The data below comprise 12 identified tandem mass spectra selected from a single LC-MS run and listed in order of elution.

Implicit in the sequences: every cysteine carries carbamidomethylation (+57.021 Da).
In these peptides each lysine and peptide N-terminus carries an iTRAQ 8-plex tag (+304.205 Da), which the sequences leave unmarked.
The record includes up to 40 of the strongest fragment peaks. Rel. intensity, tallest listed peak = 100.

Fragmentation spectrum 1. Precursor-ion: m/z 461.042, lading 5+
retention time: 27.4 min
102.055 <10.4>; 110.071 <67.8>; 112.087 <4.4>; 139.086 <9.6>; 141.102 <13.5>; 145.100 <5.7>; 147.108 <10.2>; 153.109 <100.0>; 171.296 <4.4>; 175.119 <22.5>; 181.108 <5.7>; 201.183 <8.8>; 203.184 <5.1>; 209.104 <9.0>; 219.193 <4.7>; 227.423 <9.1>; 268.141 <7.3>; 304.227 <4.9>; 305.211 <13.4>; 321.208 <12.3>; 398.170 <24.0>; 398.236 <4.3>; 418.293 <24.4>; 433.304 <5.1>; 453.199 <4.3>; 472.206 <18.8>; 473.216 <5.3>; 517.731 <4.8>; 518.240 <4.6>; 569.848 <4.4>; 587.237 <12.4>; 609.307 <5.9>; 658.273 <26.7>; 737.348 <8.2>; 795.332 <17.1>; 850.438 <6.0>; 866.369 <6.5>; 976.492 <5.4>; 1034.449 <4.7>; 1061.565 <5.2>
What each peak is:
175.119 → y1 +R
472.206 → y3 +CH
587.237 → y4 +D
658.273 → y5 +A
795.332 → y6 +H
398.170 → y6^2+
866.369 → y7 +A
1034.449 → y9 +PA
517.731 → y9^2+
418.293 → b1 +L
569.848 → b7^2+
181.108 → int. AH-CO
209.104 → int. AH
453.199 → int. PPEE
102.055 → immonium E
110.071 → immonium H
112.087 → immonium R-NH3
305.211 → tag ion
Candidates: {"LLQRPPEEPAAHADCHR": "firm, 99%"}

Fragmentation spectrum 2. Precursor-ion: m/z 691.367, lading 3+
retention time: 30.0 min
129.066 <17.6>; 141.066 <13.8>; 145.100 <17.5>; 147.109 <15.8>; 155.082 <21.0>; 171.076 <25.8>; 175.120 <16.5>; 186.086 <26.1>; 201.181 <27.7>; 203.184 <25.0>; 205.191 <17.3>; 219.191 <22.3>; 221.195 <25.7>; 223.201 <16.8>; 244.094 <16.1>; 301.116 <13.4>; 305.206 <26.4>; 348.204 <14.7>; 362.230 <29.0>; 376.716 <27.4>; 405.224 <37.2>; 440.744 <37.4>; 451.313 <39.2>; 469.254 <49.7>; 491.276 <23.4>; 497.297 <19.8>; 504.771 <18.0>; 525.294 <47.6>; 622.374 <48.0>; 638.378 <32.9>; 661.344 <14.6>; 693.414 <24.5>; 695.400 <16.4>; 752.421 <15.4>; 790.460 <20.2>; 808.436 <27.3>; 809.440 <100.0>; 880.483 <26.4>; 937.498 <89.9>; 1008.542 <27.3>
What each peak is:
451.313 → y1 +K
622.374 → y3 +GN
693.414 → y4 +A
808.436 → y5 +D
362.230 → b1 +G
525.294 → b2 +Y
638.378 → b3 +L
695.400 → b4 +G
752.421 → b5 +G
809.440 → b6 +G
880.483 → b7 +A
937.498 → b8 +G
1008.542 → b9 +A
497.297 → a2
129.066 → int. GA
186.086 → int. GGA
Candidates: {"GYLGGGAGAAGGADAGNK": "firm, 99%"}

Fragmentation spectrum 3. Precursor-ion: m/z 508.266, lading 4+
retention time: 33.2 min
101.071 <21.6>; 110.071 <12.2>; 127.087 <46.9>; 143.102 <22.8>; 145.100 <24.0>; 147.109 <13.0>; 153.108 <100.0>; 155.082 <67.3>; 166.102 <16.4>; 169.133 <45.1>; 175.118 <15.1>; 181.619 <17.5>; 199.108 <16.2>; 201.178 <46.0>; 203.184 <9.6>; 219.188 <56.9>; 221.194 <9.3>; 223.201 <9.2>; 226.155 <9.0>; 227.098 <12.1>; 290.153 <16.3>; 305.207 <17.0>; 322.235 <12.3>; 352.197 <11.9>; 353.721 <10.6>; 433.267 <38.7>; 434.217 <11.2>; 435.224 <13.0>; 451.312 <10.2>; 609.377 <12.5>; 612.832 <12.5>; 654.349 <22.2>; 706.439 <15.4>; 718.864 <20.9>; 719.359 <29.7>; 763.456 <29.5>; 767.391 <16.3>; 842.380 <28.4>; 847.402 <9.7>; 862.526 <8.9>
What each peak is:
175.118 → y1 +R
842.380 → y7
612.832 → y10^2+ +LLR
433.267 → b1 +Q
352.197 → y3-NH3
101.071 → immonium Q
Candidates: {"QPEM(ox)LLRPESCPPR": "good, 90%"}

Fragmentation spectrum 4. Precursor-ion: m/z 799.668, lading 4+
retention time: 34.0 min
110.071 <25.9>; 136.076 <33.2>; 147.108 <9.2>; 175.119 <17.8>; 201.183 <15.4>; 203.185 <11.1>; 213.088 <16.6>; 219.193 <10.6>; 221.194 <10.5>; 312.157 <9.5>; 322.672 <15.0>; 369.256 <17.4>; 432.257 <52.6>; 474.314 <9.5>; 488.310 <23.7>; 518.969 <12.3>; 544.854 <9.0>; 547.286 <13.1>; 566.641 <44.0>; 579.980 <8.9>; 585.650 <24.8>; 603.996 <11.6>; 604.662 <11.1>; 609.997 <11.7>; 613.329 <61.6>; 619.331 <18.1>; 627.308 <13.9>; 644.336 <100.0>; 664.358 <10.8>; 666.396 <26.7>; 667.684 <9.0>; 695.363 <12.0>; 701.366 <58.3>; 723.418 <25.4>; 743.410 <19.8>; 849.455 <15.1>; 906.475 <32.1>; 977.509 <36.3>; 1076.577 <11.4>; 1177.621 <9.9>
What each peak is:
175.119 → y1 +R
432.257 → y4 +VTG
547.286 → y5 +D
644.336 → y6 +P
322.672 → y6^2+
743.410 → y7 +V
906.475 → y8 +Y
977.509 → y9 +A
1076.577 → y10 +V
1177.621 → y11 +T
369.256 → b1^2+ +K
488.310 → b3^2+ +TH
544.854 → b4^2+ +I
666.396 → b6^2+ +QD
723.418 → b7^2+ +N
849.455 → b9^2+ +HD
566.641 → b9^3+
585.650 → b10^3+ +G
619.331 → b11^3+ +T
627.308 → y6-NH3
213.088 → int. PD
312.157 → int. VPD
110.071 → immonium H
136.076 → immonium Y
Candidates: {"KTHIQDNHDGTYTVAYVPDVTGR": "firm, 99%"}

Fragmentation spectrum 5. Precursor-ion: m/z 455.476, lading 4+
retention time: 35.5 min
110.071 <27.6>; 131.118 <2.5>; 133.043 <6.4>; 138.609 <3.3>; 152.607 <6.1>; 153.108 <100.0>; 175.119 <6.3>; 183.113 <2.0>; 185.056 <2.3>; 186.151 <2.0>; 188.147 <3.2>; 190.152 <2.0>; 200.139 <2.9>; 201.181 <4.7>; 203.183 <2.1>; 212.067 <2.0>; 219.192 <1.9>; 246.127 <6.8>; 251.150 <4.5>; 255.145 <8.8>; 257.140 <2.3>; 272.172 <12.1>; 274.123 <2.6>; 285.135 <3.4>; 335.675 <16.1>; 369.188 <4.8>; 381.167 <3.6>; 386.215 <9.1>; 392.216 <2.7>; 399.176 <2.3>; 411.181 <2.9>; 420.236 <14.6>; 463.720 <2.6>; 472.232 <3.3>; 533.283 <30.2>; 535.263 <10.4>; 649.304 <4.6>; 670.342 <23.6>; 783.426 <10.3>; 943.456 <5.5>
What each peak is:
175.119 → y1 +R
272.172 → y2 +P
386.215 → y3 +N
533.283 → y4 +F
670.342 → y5 +H
335.675 → y5^2+
783.426 → y6 +L
392.216 → y6^2+
943.456 → y7 +C
472.232 → y7^2+
420.236 → b1 +D
535.263 → b2 +D
649.304 → b3 +N
255.145 → y2-NH3
369.188 → y3-NH3
463.720 → y7-NH3^2+
246.127 → int. LC-CO
251.150 → int. LH
257.140 → int. HF-CO
274.123 → int. LC
285.135 → int. HF
399.176 → int. HFN
411.181 → int. CLH
110.071 → immonium H
133.043 → immonium C(cam)
Candidates: {"DDNNLCLHFNPR": "firm, 99%"}

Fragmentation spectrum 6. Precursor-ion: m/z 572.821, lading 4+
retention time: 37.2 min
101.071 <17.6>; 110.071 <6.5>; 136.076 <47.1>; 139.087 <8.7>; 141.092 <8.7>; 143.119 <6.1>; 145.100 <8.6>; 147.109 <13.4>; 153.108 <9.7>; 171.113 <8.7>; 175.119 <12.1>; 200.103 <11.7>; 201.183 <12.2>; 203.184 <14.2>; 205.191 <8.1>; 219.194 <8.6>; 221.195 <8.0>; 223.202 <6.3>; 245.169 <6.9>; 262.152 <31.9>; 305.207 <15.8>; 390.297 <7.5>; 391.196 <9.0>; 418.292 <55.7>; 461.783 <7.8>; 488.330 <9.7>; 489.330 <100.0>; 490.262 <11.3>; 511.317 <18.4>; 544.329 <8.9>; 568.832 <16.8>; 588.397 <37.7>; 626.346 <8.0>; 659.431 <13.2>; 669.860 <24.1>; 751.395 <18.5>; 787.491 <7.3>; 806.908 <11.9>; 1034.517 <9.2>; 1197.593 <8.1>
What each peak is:
175.119 → y1 +R
262.152 → y2 +S
391.196 → y3 +E
490.262 → y4 +V
461.783 → y5^2+ +K
511.317 → y6^2+ +V
568.832 → y7^2+ +D
626.346 → y8^2+ +D
669.860 → y9^2+ +S
751.395 → y10^2+ +Y
418.292 → b1 +I
489.330 → b2 +A
588.397 → b3 +V
659.431 → b4 +A
787.491 → b5 +Q
806.908 → y11-NH3^2+
390.297 → a1
143.119 → int. AV-CO
171.113 → int. AV
200.103 → int. AQ
101.071 → immonium Q
136.076 → immonium Y
Candidates: {"IAVAQYSDDVKVESR": "firm, 99%"}

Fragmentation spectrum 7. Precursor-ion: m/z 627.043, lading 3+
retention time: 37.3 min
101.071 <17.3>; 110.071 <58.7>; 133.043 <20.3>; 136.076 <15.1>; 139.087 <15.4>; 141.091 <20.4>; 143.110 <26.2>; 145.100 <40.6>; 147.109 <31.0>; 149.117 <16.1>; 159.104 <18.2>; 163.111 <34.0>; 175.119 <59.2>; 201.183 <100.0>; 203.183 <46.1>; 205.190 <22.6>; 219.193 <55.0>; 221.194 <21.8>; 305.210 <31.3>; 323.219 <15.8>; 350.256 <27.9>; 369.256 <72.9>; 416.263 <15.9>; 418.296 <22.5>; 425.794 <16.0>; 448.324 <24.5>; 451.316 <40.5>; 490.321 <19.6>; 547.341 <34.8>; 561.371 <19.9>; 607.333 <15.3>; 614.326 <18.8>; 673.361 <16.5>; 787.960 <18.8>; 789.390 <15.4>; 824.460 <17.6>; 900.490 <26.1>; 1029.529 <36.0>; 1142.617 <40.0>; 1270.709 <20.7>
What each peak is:
175.119 → y1 +R
416.263 → y3 +QL
673.361 → y5 +QE
900.490 → y7 +NL
1029.529 → y8 +E
1142.617 → y9 +I
369.256 → b1^2+ +K
425.794 → b2^2+ +I
490.321 → b3^2+ +E
547.341 → b4^2+ +N
787.960 → b8-NH3^2+
101.071 → immonium Q
305.210 → tag ion
Candidates: {"KIENLQEQLR": "firm, 99%"}

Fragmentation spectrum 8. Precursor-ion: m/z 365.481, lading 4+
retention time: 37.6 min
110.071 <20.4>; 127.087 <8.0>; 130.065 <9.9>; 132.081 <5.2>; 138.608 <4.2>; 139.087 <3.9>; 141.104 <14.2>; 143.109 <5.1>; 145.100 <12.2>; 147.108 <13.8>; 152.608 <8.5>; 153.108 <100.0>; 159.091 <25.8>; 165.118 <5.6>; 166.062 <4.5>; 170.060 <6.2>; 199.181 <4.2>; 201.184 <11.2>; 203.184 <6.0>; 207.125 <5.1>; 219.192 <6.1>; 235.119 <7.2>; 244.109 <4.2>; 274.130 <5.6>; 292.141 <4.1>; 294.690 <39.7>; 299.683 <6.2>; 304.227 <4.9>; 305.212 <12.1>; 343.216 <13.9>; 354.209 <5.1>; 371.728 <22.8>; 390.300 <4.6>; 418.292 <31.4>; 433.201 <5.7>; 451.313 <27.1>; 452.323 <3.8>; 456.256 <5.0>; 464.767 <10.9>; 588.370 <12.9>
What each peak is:
451.313 → y1 +K
588.370 → y2 +H
294.690 → y2^2+
343.216 → y3^2+ +P
371.728 → y4^2+ +G
464.767 → y5^2+ +W
418.292 → b1 +L
456.256 → y5-NH3^2+
390.300 → a1
235.119 → int. PH
292.141 → int. GPH
110.071 → immonium H
159.091 → immonium W
305.212 → tag ion
Candidates: {"LIWGPHK": "firm, 99%"}

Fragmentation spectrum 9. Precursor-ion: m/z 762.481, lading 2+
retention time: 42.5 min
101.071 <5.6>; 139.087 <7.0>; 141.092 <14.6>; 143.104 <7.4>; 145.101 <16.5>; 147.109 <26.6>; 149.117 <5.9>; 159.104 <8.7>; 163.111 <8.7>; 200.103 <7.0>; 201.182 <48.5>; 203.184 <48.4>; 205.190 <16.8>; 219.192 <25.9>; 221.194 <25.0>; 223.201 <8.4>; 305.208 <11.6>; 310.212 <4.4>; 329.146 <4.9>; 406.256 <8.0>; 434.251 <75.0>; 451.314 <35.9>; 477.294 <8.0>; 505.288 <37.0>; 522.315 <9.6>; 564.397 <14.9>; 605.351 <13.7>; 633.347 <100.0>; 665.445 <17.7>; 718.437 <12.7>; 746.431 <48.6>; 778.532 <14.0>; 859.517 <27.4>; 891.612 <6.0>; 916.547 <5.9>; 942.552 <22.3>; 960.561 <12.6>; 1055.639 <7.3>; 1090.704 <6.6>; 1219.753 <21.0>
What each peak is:
451.314 → y1 +K
564.397 → y2 +L
665.445 → y3 +T
778.532 → y4 +L
891.612 → y5 +I
1090.704 → y7 +AQ
434.251 → b1 +E
505.288 → b2 +A
633.347 → b3 +Q
746.431 → b4 +I
859.517 → b5 +L
960.561 → b6 +T
942.552 → b6-H2O
1055.639 → b7-H2O
406.256 → a1
477.294 → a2
605.351 → a3
718.437 → a4
200.103 → int. AQ
101.071 → immonium Q
305.208 → tag ion
Candidates: {"EAQILTLK": "firm, 99%"}

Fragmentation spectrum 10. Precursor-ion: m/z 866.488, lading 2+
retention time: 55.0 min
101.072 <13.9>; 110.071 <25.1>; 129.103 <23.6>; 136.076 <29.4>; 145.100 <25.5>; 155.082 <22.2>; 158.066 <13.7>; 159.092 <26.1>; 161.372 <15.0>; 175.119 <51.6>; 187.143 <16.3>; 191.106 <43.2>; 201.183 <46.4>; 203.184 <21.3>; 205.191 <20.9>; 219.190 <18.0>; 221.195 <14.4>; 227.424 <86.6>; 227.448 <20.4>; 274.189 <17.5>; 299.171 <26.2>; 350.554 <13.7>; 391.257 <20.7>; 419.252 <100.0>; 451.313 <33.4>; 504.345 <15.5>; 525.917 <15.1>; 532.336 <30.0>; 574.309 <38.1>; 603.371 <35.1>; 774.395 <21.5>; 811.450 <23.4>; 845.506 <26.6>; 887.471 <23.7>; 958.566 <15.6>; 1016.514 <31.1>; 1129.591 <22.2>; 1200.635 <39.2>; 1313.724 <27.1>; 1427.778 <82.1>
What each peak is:
175.119 → y1 +R
274.189 → y2 +V
574.309 → y4 +WN
774.395 → y6 +AE
887.471 → y7 +L
1016.514 → y8 +E
1129.591 → y9 +I
1200.635 → y10 +A
1313.724 → y11 +L
419.252 → b1 +N
532.336 → b2 +L
603.371 → b3 +A
845.506 → b5 +IE
391.257 → a1
504.345 → a2
159.092 → immonium W
Candidates: {"NLAIELAEWNVR": "firm, 99%"}

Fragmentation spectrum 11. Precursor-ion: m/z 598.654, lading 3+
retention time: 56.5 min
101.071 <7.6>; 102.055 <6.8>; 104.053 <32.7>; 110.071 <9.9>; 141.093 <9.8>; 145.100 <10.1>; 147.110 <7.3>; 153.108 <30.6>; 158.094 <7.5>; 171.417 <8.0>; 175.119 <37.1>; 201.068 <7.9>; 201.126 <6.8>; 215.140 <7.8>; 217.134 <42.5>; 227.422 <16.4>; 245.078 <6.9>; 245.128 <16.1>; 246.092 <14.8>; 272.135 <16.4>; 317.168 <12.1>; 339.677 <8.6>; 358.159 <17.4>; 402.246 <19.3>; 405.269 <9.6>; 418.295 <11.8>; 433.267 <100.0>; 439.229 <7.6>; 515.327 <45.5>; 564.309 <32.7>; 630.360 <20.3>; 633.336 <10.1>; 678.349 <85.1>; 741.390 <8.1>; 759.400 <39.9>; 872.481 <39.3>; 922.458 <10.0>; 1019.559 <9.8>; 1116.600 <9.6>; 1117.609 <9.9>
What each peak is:
175.119 → y1 +R
402.246 → y3 +LN
515.327 → y4 +I
630.360 → y5 +D
759.400 → y6 +E
872.481 → y7 +I
1019.559 → y8 +F
1116.600 → y9 +P
433.267 → b1 +Q
564.309 → b2 +M
678.349 → b3 +N
922.458 → b5 +PF
158.094 → y1-NH3
272.135 → y2-NH3
741.390 → y6-H2O
405.269 → a1
217.134 → int. PF-CO
245.078 → int. ED
245.128 → int. PF
246.092 → int. MN
358.159 → int. IED
101.071 → immonium Q
102.055 → immonium E
104.053 → immonium M
1117.609 → y9 M+1
Candidates: {"QMNPFIEDILNR": "firm, 99%"}

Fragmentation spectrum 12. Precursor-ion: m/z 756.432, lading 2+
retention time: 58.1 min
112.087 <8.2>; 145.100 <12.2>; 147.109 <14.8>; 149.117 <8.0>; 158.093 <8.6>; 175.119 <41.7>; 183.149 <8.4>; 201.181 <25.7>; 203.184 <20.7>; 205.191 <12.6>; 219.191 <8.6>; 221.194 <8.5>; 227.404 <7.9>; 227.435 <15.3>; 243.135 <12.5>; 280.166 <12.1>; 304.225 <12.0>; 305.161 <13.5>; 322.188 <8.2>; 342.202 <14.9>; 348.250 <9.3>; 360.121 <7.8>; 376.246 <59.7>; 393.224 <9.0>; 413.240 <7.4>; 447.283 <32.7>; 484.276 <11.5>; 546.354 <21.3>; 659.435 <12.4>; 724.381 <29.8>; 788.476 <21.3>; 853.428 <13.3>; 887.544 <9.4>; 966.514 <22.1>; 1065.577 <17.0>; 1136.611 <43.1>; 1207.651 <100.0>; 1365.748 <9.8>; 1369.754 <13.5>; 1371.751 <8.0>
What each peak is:
175.119 → y1 +R
322.188 → y2 +F
393.224 → y3 +A
724.381 → y6 +VMT
853.428 → y7 +E
966.514 → y8 +L
1065.577 → y9 +V
1136.611 → y10 +A
376.246 → b1 +A
447.283 → b2 +A
546.354 → b3 +V
659.435 → b4 +L
788.476 → b5 +E
887.544 → b6 +V
158.093 → y1-NH3
305.161 → y2-NH3
348.250 → a1
243.135 → int. LE
342.202 → int. VLE
413.240 → int. AVLE
112.087 → immonium R-NH3
Candidates: {"AAVLEVMTAFR": "firm, 99%"}

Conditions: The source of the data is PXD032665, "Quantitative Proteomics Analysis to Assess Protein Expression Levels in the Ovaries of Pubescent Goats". Source organism: Capra hircus. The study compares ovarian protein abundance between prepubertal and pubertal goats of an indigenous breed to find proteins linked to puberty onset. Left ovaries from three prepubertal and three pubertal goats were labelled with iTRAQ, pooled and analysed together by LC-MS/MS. Sample conditions: strain: Anhui white goat; material: ovary; itraq mix: prepubertal and pubertal ovaries. Proteins were cut into peptides with trypsin. Data were collected on Q Exactive HF.